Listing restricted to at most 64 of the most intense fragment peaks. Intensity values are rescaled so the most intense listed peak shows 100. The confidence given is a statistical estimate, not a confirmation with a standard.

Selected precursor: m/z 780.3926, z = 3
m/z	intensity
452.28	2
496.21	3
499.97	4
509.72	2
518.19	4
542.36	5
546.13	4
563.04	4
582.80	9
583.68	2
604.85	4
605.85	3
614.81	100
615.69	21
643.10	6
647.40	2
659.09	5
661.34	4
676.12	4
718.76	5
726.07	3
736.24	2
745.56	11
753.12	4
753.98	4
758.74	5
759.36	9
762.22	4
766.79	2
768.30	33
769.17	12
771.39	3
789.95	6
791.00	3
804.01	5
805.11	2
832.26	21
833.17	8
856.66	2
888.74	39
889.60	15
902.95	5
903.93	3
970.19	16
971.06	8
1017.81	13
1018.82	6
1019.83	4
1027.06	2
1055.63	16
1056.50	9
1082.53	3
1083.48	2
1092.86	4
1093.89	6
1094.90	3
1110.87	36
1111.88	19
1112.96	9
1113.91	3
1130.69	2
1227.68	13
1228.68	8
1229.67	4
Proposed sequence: LDGNYLKPPIPLDLM(ox)M(ox)C(pam)FR
Estimated confidence: confident
Modified residues: oxidation on M15, oxidation on M16 and propionamide on C17
Molecular formula: C105H167N25O29S3
Theoretical neutral mass: 2338.1524 Da
Error: +1.5 ppm
Intensity explained: 31%
Backbone bonds with an ion: 5 of 18
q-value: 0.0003
Protein's organism: Homo sapiens
Order taken from the database: L1-Y5, L6-K7, P11-M16, C17-R19
Assignments: 496.21 is y3, 499.97 is b9 2+, 614.81 is y9 2+, 768.30 is y12 2+, 888.74 is y14 2+

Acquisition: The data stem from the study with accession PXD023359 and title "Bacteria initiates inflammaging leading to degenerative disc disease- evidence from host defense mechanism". The material is from Homo sapiens. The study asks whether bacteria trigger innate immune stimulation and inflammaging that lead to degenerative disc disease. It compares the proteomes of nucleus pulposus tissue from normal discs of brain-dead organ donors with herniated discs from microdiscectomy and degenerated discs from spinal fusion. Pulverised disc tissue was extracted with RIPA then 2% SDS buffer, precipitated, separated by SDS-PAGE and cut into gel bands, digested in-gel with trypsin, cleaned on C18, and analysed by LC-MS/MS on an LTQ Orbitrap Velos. The digestion used trypsin. Data were collected with CID fragmentation on LTQ Orbitrap Velos. Fragments were measured at unit resolution, so match them within 0.5 m/z.